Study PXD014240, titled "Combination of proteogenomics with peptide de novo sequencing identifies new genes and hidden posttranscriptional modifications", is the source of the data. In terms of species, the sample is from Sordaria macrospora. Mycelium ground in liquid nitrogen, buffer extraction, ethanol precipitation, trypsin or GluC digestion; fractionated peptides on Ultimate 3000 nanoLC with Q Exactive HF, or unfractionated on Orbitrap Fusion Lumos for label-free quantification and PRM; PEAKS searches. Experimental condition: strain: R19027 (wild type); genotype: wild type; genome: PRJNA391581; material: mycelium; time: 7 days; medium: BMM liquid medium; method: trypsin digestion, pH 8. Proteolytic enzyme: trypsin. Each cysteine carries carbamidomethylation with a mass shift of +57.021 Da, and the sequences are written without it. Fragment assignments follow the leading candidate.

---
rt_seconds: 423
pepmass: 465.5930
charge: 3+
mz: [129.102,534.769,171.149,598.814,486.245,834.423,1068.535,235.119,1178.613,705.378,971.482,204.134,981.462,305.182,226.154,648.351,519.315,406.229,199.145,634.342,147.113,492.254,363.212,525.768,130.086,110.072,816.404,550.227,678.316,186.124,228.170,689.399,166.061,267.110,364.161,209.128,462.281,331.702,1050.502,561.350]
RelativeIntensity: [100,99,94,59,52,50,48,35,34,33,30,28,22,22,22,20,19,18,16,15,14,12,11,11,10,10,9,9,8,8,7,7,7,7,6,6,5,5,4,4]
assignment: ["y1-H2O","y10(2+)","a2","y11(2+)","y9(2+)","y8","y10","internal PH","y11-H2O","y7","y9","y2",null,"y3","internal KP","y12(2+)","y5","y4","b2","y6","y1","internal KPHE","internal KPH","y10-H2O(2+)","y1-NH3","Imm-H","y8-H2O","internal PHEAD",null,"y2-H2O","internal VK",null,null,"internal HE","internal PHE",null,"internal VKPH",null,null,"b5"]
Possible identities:
1. VVKPHEADLTTGK (0.99)
Modifications: none; Calculated mass: 1393.7565 Da; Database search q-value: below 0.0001; Protein's organism: Sordaria macrospora; Observed mass: 1393.757 Da; Stretches of unproven order: none